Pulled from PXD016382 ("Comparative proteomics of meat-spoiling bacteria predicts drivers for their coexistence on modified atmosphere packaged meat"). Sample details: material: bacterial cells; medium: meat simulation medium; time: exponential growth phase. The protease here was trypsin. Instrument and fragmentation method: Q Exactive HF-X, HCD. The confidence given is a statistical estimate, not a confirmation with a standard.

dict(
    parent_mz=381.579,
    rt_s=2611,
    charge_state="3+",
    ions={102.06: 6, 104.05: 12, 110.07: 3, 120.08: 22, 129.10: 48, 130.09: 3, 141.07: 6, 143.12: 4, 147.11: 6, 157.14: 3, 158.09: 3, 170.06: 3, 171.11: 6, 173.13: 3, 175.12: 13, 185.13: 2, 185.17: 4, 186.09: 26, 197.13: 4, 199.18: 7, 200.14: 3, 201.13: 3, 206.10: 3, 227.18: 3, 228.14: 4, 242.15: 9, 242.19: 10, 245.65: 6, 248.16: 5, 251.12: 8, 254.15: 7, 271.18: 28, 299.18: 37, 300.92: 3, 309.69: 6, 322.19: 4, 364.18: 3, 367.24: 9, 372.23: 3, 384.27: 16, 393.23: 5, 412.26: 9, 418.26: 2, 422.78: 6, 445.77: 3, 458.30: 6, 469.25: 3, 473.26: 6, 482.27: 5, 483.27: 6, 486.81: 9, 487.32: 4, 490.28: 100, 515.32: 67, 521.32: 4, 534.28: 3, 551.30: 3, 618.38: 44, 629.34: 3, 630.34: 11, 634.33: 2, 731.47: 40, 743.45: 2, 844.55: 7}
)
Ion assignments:
* 175.12 = y1
* 322.19 = y2
* 393.23 = y3
* 490.28 = y4
* 245.65 = y4++
* 618.38 = y5
* 309.69 = y5++
* 731.47 = y6
* 844.55 = y7
* 422.78 = y7++
* 458.30 = y8++
* 486.81 = y9++
* 515.32 = y10++
* 171.11 = b2
* 228.14 = b3
* 299.18 = b4
* 412.26 = b5
* 158.09 = y1-NH3
* 473.26 = y4-NH3
* 367.24 = b8-NH3++
* 143.12 = a2
* 200.14 = a3
* 271.18 = a4
* 384.27 = a5
* 157.14 = int(AL-CO)
* 185.13 = int(AL)
* 186.09 = int(GGA)
* 199.18 = int(LL-CO)
* 227.18 = int(LL)
* 242.15 = int(GAL)
* 242.19 = int(LK)
* 120.08 = immonium F
Peptide: IGGALLKPAFR
Match confidence: secure
Formula: C54H91N15O12 | Calculated mass: 1141.6972 Da | Share of listed intensity explained: 74% | Observed mass: 1141.715 Da | Stretches of unproven order: none